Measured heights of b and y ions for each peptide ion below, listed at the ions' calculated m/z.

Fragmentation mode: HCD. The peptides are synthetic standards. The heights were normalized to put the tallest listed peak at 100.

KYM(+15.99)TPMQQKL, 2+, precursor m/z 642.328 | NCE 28
260.197	74	y2
292.166	22	b2
388.255	26	y3
439.201	31	b3
448.704	11	b7^2+
540.249	42	b4
744.407	81	y6
768.342	56	b6
845.455	47	y7
896.400	85	b7
992.490	46	y8
1024.459	100	b8
1155.554	62	y9

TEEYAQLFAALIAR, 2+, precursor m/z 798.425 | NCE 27
231.098	61	b2
360.140	89	b3
543.361	33	y5
614.398	41	y6
761.467	100	y7
874.551	82	y8
1002.609	77	y9
1073.647	74	y10
1236.710	30	y11

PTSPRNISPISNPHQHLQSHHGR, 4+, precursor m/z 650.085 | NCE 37
199.108	23	b2
232.140	31	y2
369.199	34	y3
475.756	31	b9^2+
506.258	35	y4
550.279	26	y9^2+
618.808	33	y10^2+
653.337	30	b6
667.335	66	y11^2+
721.349	51	y6
767.872	57	y13^2+
834.094	84	y22^3+
834.433	100	y7
872.941	64	y15^2+
971.492	91	y8
1099.550	27	y9

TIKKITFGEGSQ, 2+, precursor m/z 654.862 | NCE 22
147.076	65	y1
215.139	31	b2
234.108	27	y2
291.130	24	y3
343.234	6	b3
420.173	9	y4
471.329	17	b4
477.194	40	y5
509.800	13	b9^2+
538.311	17	b10^2+
547.796	100	y10^2+
581.827	68	b11^2+
584.413	45	b5
604.338	6	y11^2+
624.262	42	y6
685.461	36	b6
725.310	47	y7
832.529	39	b7
838.394	15	y8
889.551	12	b8
966.489	38	y9
1018.593	44	b9
1075.615	17	b10
1094.584	51	y10
1162.647	67	b11

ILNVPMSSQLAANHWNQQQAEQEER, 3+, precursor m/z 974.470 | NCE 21
175.119	1	y1
227.175	6	b2
304.162	1	y2
341.218	24	b3
433.204	1	y3
440.287	26	b4
537.340	1	b5
561.263	1	y4
668.380	1	b6
690.305	1	y5
723.324	1	y11^2+
755.412	1	b7
761.342	1	y6
791.853	1	y12^2+
842.444	1	b8
848.875	1	y13^2+
884.393	1	y14^2+
888.946	1	b16^2+
889.401	1	y7
919.912	1	y15^2+
952.975	1	b17^2+
976.454	1	y16^2+
1017.460	1	y8
1040.483	1	y17^2+
1083.587	1	b10
1083.999	2	y18^2+
1116.553	1	b20^2+
1127.515	2	y19^2+
1154.624	1	b11
1181.074	1	b21^2+
1193.035	2	y20^2+
1241.562	100	y21^2+
1259.561	1	y10
1291.096	4	y22^2+
1348.118	11	y23^2+
1404.660	1	y24^2+
1445.640	1	y11

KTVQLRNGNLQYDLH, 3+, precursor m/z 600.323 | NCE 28
156.077	100	y1
230.150	3	b2
269.161	32	y2
506.288	4	b9^2+
562.830	4	b10^2+
626.860	7	b11^2+
671.847	4	y11^2+
735.876	9	y12^2+
765.905	42	b13^2+
785.410	13	y13^2+
822.447	18	b14^2+
835.934	37	y14^2+